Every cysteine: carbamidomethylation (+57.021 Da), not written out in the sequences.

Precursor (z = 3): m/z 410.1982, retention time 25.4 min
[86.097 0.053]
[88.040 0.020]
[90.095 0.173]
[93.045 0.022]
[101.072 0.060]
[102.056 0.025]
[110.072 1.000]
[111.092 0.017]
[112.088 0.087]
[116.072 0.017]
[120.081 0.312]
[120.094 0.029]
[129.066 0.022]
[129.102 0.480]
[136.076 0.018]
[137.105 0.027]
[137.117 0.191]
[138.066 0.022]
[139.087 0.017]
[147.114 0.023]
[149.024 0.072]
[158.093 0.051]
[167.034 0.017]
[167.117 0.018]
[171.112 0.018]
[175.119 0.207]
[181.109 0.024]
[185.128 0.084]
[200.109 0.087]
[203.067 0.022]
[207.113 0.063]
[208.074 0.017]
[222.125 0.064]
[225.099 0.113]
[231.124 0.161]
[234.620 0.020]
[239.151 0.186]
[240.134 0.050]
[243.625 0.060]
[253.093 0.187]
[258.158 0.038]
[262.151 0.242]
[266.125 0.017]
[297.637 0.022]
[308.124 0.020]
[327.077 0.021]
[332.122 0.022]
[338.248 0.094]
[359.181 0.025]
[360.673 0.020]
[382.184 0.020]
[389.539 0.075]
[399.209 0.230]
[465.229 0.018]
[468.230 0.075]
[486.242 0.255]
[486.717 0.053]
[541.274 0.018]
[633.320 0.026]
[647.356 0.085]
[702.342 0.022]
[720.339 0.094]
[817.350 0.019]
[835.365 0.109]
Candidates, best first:
#1 QKHDSFSHSR, probability 99%
Modified residues: none | Elemental formula: C51H77N19O17 | Error: -1.4 ppm | Matched intensity: 63% | Organism: Homo sapiens | Order taken from the database: Q1-K2
Peak labels: immonium D 88.040, a1 101.072, immonium H 110.072, immonium R-NH3 112.088, b2-H2O(2+) 120.081, y1-NH3 158.093, y1 175.119, y3(2+) 200.109, int. DS 203.067, int. SH 225.099, y4-H2O(2+) 234.620, b2-H2O 239.151, b2-NH3 240.134, y4(2+) 243.625, int. HD 253.093, y2 262.151, y6(2+) 360.673, y3-NH3 382.184, y3 399.209, y4-H2O 468.230, y4 486.242, y8(2+) 486.717, y5 633.320, y6-H2O 702.342, y6 720.339, y7-H2O 817.350, y7 835.365

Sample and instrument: The sample is from Homo sapiens. Recorded for this sample: material: eutopic endometrial stromal cells; clinical group: control (no endometriosis); method: SILAC spike-in standard, Q Exactive LC-MS/MS. For digestion, trypsin was used. The data were collected using HCD fragmentation.